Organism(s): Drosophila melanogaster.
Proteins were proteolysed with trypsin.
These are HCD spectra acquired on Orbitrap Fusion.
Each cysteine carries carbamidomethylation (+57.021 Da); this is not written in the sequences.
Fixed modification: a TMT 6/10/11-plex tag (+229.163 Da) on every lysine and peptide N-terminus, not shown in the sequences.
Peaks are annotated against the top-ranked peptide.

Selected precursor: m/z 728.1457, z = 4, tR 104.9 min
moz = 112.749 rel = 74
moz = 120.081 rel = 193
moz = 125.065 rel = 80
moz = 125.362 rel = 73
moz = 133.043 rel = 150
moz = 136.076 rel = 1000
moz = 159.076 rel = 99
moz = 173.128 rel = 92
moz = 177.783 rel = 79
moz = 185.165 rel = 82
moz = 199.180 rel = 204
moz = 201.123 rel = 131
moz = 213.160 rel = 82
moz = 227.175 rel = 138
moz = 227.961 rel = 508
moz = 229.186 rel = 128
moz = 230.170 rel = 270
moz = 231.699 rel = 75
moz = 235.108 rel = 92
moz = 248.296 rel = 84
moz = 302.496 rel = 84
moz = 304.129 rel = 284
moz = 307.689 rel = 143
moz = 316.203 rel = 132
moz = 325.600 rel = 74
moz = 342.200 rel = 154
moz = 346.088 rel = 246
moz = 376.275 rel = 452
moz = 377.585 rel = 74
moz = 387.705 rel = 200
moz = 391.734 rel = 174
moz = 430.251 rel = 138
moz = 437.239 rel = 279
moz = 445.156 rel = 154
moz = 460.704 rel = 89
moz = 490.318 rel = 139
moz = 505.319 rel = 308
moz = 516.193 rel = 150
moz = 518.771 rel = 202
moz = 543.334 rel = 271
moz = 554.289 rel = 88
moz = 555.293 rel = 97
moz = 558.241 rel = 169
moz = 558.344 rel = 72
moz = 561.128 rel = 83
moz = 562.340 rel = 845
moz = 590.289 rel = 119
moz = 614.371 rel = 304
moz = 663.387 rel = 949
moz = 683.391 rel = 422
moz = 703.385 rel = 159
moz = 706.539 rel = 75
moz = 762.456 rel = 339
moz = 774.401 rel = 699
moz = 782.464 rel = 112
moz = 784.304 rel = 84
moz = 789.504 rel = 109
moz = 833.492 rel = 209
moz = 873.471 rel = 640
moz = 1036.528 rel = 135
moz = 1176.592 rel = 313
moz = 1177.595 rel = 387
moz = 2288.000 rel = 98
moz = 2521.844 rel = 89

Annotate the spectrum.
376.275: y1 +K | 505.319: y2 +E | 562.340: y3 +G | 663.387: y4 +T | 762.456: y5 +V | 833.492: y6 +A | 430.251: b2 +AE | 543.334: b3 +L | 614.371: b4 +A | 774.401: b5 +C | 873.471: b6 +V | 1036.528: b7 +Y | 1176.592: b9-H2O | 159.076: internal AS | 173.128: internal SL-CO | 185.165: internal LV-CO | 199.180: internal LI-CO | 201.123: internal SL | 213.160: internal LV | 227.175: internal LI | 235.108: internal YA | 346.088: internal DDD | 445.156: internal VDDD | 133.043: Imm-C(cam) | 136.076: Imm-Y | 230.170: tag ion | 1177.595: b9-H2O M+1

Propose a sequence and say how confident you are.
AELACVYASLILVDDDVAVTGEK
ID confidence: 99%
Not ruled out: n/a